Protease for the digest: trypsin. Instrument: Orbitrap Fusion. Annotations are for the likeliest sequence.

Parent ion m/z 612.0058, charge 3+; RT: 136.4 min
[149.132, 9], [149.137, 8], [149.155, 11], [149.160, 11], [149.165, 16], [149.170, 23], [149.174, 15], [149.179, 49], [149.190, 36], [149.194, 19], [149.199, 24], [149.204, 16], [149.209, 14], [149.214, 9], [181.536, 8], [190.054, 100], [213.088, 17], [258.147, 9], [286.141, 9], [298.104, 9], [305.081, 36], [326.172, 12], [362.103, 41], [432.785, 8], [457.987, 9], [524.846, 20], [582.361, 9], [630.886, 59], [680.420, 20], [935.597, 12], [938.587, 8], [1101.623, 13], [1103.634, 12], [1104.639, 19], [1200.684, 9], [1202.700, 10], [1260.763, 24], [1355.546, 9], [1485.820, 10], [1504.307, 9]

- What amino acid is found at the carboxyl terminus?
  The residue is arginine (R).

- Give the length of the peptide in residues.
  14 amino acid residues.

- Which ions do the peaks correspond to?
  y5++ = 432.785, y6 = 935.597, y7++ = 524.846, y8++ = 582.361, y9 = 1260.763, y9++ = 630.886, y10++ = 680.420, b1 = 190.054, b2 = 305.081, b3 = 362.103, b3-CH4SO = 298.104, int. PD = 213.088, int. VGT = 258.147, int. DGI = 286.141, int. PDI = 326.172

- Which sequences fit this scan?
  - [+42.0106]-M[+15.9949]DGIVPDIAVGTK[+304.2071]R [99%]

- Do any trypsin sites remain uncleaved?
  Total missed: 1 (after K13).

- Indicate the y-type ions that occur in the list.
  y5, y6, y7, y8, y9 and y10.

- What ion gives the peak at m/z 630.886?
  Ion: y9++. m/z: 630.886. Corresponds to the last 9 residues (PDIAVGTKR), charge 2+.

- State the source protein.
  Polypyrimidine tract-binding protein 1 (Ptbp1, P17225), residues 1 to 14.